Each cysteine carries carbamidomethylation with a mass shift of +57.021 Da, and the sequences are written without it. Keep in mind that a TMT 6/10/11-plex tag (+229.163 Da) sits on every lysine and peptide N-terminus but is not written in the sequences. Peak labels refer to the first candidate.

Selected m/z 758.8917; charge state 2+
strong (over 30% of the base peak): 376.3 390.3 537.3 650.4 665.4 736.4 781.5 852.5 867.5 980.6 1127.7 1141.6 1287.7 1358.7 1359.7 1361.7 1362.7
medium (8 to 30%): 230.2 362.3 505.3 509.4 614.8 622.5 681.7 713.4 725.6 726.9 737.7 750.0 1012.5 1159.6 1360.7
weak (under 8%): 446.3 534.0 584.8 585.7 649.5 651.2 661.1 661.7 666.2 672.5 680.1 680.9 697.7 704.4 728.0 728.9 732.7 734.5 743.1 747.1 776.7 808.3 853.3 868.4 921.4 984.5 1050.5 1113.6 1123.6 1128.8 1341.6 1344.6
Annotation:
mz,ion
376.3,y(1)
505.3,y(2)
665.4,y(3)
736.4,y(4)
867.5,y(5)
980.6,y(6)
1127.7,y(7)
390.3,b(1)
537.3,b(2)
650.4,b(3)
781.5,b(4)
852.5,b(5)
1012.5,b(6)
1141.6,b(7)
1123.6,b(7)-H2O
362.3,a(1)
509.4,a(2)
622.5,a(3)
984.5,a(6)
1113.6,a(7)
750.0,prec-H2O²⁺
666.2,y(3) 13C
853.3,b(5) 13C
868.4,y(5) 13C
1128.8,y(7) 13C
Putative peptide: CFLMACEK [almost certain]
Modifications: only the fixed ones
Error: +2.3 ppm
Explained intensity: 63%
Backbone bonds with an ion: 7 of 7
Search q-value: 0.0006
From protein: Cytochrome c oxidase assembly factor 7 (COA7, Q96BR5)
Location: 95-102
Taxon: Homo sapiens
Neutral mass: 1515.769 Da

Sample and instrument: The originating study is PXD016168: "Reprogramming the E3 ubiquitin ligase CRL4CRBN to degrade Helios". The sample was obtained from Homo sapiens. Conditions of this sample: run type: fraction series; strain: Jurkat; material: cells; health: T-cell acute lymphoblastic leukemia cell line; time: 4 hours; tmt channels: vehicle (DMSO) x3, ALV1 1 µM, ALV2 1 µM; fraction: 8. Cleaved with trypsin. Instrument and fragmentation method: Orbitrap Fusion Lumos, CID. Fragments were measured at unit resolution, so match them within 0.5 m/z.